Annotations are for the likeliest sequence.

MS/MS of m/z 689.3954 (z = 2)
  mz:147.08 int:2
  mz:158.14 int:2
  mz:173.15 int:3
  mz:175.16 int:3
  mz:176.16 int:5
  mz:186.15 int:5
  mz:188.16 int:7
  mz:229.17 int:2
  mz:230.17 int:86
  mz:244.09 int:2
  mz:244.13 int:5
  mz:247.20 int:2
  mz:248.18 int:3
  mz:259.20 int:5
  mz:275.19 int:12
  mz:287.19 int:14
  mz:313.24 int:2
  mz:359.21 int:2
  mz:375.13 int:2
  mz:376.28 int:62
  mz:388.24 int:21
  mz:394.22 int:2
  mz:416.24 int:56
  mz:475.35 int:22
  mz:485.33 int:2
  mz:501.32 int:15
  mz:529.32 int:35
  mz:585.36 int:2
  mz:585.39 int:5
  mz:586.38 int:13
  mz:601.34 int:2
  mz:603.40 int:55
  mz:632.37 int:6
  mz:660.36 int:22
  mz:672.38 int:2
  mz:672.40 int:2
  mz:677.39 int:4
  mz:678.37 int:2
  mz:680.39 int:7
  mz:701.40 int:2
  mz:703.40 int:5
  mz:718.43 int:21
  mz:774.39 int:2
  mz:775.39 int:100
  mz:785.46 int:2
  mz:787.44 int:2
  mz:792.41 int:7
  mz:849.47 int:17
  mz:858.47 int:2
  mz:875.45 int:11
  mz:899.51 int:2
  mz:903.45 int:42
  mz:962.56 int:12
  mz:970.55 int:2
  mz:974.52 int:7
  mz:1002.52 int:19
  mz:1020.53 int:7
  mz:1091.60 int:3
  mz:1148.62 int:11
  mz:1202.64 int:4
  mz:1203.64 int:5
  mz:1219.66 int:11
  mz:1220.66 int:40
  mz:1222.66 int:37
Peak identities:
230.17 intact tag
244.09 int(DQ)
259.20 a(1)
287.19 b(1)
375.13 int(MDQ)
376.28 y(1)
388.24 a(2)
416.24 b(2)
475.35 y(2)
501.32 a(3)
529.32 b(3)
585.39 y(3)-18
586.38 y(3)-17
603.40 y(3)
632.37 a(4)
660.36 b(4)
680.39 precursor-18^2
701.40 y(4)-17
718.43 y(4)
775.39 b(5)
849.47 y(5)
875.45 a(6)
903.45 b(6)
962.56 y(6)
974.52 a(7)
1002.52 b(7)
1091.60 y(7)
Candidate peptides:
- (+229.16)-GELMDQVK(+229.16) | almost certain
Modifications: a TMT 6/10/11-plex tag on the N-terminus and a TMT 6/10/11-plex tag on K8
Chemical formula: C54[13C]8H106N12[15N]2O18S
Calculated monoisotopic mass: 1376.7739 Da
Cleavages seen: 7 of 7
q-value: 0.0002
Source protein: Mitochondrial import inner membrane translocase subunit (Dmel\CG34132, Q0E8V7)
Protein's organism: Drosophila melanogaster
Observed mass: 1376.776 Da
Order taken from the database: none

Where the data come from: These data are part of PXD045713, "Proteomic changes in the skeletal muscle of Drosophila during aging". organism=Drosophila melanogaster. Experimental condition: run type: fraction series; strain: w1118; material: thorax (skeletal muscle), male; mixed conditions: age 1 week and 8 weeks; fraction: 14. The digest was prepared with trypsin. The spectra come from Orbitrap Fusion, and fragmentation was by HCD.